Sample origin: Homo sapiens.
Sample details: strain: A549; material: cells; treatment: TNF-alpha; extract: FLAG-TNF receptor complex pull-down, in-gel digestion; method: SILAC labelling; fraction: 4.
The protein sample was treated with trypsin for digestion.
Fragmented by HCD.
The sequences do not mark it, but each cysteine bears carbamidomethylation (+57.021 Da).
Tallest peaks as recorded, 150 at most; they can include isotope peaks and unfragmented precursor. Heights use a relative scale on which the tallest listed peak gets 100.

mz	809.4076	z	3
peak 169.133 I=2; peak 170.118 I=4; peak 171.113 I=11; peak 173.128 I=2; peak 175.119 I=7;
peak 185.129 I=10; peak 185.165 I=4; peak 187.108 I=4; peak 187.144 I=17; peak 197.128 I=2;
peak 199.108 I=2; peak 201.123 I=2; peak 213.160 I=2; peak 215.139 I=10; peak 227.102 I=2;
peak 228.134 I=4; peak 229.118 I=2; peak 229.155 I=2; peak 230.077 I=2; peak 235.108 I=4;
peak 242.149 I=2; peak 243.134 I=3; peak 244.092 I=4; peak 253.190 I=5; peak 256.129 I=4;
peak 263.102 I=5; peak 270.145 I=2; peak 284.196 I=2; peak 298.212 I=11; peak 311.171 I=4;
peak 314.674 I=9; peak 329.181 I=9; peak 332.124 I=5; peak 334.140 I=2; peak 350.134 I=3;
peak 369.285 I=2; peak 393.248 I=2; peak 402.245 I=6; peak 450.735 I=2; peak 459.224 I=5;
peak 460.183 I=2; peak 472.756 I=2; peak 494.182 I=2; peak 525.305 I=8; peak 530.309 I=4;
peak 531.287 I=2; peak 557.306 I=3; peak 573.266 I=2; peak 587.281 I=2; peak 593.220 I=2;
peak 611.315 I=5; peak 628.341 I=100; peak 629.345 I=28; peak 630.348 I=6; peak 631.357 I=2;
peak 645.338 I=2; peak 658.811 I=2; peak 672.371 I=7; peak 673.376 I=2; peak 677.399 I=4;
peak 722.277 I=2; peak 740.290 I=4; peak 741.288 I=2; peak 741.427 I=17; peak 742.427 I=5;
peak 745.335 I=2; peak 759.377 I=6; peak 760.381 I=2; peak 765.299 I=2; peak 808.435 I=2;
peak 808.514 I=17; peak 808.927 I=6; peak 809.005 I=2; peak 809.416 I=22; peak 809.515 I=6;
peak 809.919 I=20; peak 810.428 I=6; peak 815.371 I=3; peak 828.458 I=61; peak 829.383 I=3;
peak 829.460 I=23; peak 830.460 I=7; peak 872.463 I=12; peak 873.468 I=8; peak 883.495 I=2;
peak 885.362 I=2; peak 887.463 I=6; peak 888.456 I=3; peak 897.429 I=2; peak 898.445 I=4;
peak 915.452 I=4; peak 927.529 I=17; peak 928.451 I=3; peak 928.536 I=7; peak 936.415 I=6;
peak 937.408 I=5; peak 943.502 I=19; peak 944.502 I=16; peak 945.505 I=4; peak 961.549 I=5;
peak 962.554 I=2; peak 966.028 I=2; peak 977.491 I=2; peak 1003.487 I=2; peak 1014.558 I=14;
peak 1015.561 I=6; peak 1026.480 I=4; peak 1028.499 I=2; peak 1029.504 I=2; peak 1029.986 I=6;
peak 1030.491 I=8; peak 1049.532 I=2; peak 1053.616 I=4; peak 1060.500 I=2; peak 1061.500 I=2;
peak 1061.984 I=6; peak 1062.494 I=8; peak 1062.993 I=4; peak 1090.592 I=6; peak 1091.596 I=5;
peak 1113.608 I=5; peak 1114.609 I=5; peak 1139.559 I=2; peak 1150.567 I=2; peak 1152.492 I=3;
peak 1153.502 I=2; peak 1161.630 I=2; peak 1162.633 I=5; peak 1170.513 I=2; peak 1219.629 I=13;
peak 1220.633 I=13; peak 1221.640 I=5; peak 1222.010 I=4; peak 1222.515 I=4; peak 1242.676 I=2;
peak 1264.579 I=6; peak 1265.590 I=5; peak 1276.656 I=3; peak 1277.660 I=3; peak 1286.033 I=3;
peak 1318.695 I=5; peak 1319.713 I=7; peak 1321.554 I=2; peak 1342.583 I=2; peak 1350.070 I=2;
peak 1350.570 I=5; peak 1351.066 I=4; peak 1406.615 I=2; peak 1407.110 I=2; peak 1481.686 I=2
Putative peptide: TLNPVFDQSFDFSVSLPEVQR via the M+1 peak - fairly confident
PTMs: none | Molecular formula: C110H165N27O35 | Theoretical neutral mass: 2424.1961 Da | Bonds covered: 15 of 20 | Organism: Homo sapiens
Assigned peaks: 175.119 -> y1 | 402.245 -> y3 | 531.287 -> y4 | 628.341 -> y5 | 314.674 -> y5^2+ | 741.427 -> y6 | 828.458 -> y7 | 927.529 -> y8 | 1014.558 -> y9 | 1161.630 -> y10 | 1276.656 -> y11 | 215.139 -> b2 | 329.181 -> b3 | 525.305 -> b5 | 672.371 -> b6 | 915.452 -> b8 | 1264.579 -> b11 | 611.315 -> y5-NH3 | 197.128 -> b2-H2O | 311.171 -> b3-H2O | 187.144 -> a2 | 887.463 -> a8 | 173.128 -> int(SL-CO) | 187.108 -> int(SV) | 199.108 -> int(PE-CO) | 201.123 -> int(SL) | 227.102 -> int(PE) | 228.134 -> int(LN) | 229.118 -> int(EV) | 235.108 -> int(SF) | 244.092 -> int(DQ) | 263.102 -> int(FD) | 332.124 -> int(SFD-H2O) | 350.134 -> int(SFD) | 459.224 -> int(PVFD) | 587.281 -> int(PVFDQ) | 629.345 -> y5 13C | 630.348 -> y5 13C2 | 631.357 -> y5 13C3 | 673.376 -> b6 13C | 742.427 -> y6 13C | 829.460 -> y7 13C | 830.460 -> y7 13C2 | 928.536 -> y8 13C | 1015.561 -> y9 13C | 1162.633 -> y10 13C | 1265.590 -> b11 13C | 1277.660 -> y11 13C